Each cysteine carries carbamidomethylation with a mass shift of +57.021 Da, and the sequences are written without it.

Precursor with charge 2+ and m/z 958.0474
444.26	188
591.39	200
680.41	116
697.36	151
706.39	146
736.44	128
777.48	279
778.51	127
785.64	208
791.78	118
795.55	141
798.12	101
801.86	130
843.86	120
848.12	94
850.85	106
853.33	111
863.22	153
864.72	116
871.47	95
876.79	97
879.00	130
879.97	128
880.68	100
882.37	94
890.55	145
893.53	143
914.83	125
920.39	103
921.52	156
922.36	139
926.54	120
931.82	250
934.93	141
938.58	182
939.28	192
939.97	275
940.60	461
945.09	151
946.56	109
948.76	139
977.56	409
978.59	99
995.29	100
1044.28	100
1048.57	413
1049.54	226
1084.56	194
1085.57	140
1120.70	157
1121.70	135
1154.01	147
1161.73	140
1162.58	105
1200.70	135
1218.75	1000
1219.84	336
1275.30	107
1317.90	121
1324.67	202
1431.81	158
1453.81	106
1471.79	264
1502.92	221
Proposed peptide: VLSIANVGLASLADFPSLK
How sure: 99%
Mods: none | Elemental formula: C88H147N21O26 | Monoisotopic mass: 1914.0826 Da | Bond coverage: 12 of 18 | Protein: Acidic leucine-rich nuclear phosphoprotein 32-related protein (KP509_29G071100, A0A8T2R7V8) | Species: Ceratopteris richardii | Measured neutral mass: 1914.080 Da | Residues whose order the peaks leave open: V1-I4, P16-K19
Labelled peaks:
444.26,y4
591.39,y5
706.39,y6
777.48,y7
890.55,y8
977.56,y9
1048.57,y10
1161.73,y11
1218.75,y12
1317.90,y13
1431.81,y14
1502.92,y15
697.36,b7
938.58,b10
1324.67,b14
1471.79,b15
1200.70,y12-H2O
680.41,b7-NH3
736.44,b8-H2O
921.52,b10-NH3
1120.70,b12-H2O
1453.81,b15-H2O
778.51,y7 isotope
978.59,y9 isotope
1049.54,y10 isotope
1162.58,y11 isotope
1219.84,y12 isotope

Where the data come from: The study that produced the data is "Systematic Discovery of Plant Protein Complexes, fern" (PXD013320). The sample was prepared from Ceratopteris richardii. The sample: run type: fraction series; material: frond extract; extract: native extract, size exclusion chromatography. Enzyme: trypsin. Acquisition was done on Orbitrap Fusion. The fragment scans are low resolution (about ±0.5 m/z).